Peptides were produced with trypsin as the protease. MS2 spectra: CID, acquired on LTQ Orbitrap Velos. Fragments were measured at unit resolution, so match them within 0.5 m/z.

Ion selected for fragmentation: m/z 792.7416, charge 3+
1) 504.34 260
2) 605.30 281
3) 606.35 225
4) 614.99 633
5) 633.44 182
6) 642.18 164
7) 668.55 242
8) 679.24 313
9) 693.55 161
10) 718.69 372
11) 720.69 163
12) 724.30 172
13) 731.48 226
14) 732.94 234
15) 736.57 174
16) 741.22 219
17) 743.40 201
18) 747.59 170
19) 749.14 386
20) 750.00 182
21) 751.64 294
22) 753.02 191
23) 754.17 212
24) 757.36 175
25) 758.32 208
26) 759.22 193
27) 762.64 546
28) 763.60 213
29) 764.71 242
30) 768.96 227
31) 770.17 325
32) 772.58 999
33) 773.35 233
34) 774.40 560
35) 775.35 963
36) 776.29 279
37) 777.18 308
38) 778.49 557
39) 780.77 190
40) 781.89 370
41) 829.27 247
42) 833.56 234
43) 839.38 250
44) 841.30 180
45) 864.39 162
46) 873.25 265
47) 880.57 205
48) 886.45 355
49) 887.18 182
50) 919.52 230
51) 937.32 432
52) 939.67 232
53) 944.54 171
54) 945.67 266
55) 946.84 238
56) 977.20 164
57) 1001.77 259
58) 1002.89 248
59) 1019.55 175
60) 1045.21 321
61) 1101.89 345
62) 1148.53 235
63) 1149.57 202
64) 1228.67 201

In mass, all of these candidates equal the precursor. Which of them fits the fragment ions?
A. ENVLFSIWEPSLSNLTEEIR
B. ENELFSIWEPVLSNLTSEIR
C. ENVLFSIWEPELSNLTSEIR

Selected: B, ENELFSIWEPVLSNLTSEIR. Matched ions (b and y): 1 for A, 16 for B and 5 for C.

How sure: 99%
Peak annotations: y4 (504.34), y5 +T (605.30), y6 +L (718.69), y8 +SN (919.52), y11 +PVL (1228.67), y11++ (614.99), y12++ +E (679.24), y13++ +W (772.58), y14++ +I (829.27), b5 (633.44), b7 +SI (833.56), b8 +W (1019.55), b9 +E (1148.53), b15++ (886.45), b16++ +T (937.32), b18++ +SE (1045.21), b19++ +I (1101.89), b9 M+1 (1149.57)